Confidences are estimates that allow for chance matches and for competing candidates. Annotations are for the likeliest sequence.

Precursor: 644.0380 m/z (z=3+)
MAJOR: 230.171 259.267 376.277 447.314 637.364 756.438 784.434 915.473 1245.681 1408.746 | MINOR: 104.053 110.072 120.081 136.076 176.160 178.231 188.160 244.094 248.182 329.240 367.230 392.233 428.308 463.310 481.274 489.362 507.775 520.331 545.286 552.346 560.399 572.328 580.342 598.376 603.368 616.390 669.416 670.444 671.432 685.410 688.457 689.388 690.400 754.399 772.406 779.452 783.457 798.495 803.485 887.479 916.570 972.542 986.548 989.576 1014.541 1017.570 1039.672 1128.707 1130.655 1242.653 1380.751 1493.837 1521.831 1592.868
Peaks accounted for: 376.277 -> y_1; 447.314 -> y_2; 560.399 -> y_3; 688.457 -> y_4; 803.485 -> y_5; 916.570 -> y_6; 367.230 -> b_1; 481.274 -> b_2; 580.342 -> b_3; 637.364 -> b_4; 784.434 -> b_5; 915.473 -> b_6; 1014.541 -> b_7; 507.775 -> b_7++; 1242.653 -> b_9; 670.444 -> y_4-H2O; 671.432 -> y_4-NH3; 552.346 -> a_3; 756.438 -> a_5; 887.479 -> a_6; 986.548 -> a_7; 244.094 -> int(DQ); 104.053 -> immonium M; 110.072 -> immonium H; 120.081 -> immonium F; 230.171 -> cleaved tag
Best candidate: [+229.1629]-HNVGFMVIDQLAK[+229.1629], probability 99%
Calculated mass: 1929.0912 Da
Precursor error: +0.5 ppm
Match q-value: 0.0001
Observed mass: 1929.092 Da
Residues whose order the peaks leave open: none

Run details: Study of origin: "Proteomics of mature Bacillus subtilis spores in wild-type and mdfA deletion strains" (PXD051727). Sample origin: Bacillus subtilis PY79. Experimental condition: strain: PY79; material: mature spores; extract: high pH reversed-phase peptide fraction; fraction: 6. Protein cleavage by trypsin. The spectra were recorded on Orbitrap Fusion.